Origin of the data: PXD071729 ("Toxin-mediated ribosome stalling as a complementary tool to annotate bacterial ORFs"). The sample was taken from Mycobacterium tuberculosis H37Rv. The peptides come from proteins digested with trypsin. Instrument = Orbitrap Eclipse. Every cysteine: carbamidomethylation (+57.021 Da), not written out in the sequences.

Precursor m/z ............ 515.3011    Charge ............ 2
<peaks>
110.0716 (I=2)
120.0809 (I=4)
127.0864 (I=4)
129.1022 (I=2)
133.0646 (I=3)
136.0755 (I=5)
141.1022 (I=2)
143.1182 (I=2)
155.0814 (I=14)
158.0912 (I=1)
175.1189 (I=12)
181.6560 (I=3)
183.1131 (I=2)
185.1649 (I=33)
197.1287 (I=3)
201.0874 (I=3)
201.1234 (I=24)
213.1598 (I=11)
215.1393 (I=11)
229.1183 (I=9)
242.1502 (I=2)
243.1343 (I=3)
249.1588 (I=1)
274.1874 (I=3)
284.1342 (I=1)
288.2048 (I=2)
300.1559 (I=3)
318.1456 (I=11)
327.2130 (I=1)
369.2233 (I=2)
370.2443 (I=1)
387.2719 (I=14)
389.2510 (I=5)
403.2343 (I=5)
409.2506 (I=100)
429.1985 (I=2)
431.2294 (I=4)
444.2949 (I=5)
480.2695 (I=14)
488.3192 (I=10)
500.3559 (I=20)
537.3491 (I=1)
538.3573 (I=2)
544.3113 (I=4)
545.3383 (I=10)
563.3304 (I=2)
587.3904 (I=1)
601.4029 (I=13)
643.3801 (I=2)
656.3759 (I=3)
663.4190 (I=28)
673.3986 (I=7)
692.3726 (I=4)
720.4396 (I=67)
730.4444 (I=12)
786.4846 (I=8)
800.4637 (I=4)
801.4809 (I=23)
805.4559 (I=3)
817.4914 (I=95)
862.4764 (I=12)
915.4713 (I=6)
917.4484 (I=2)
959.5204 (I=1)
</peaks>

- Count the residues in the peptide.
  Its length is 9 residues.

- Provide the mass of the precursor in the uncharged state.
  Neutral mass: 1028.588 Da; formula: (m/z − 1.00728) × 2.

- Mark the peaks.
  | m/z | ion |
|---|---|
| 175.1189 | y1 +R |
| 288.2048 | y2 +I |
| 389.2510 | y3 +T |
| 488.3192 | y4 +V |
| 601.4029 | y5 +I |
| 730.4444 | y6 +E |
| 801.4809 | y7 +A |
| 229.1183 | b2 +DL |
| 300.1559 | b3 +A |
| 429.1985 | b4 +E |
| 158.0912 | y1-NH3 |
| 201.1234 | a2 |

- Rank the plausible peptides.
  * DLAEIVTIR, probability 99%
Likely also present: VLPGYILVR [z=2] - b2 213.1598, y2 274.1874, y3 387.2719, y4 500.3559, b6 643.3801, y5 663.4190, y6 720.4396, y7 817.4914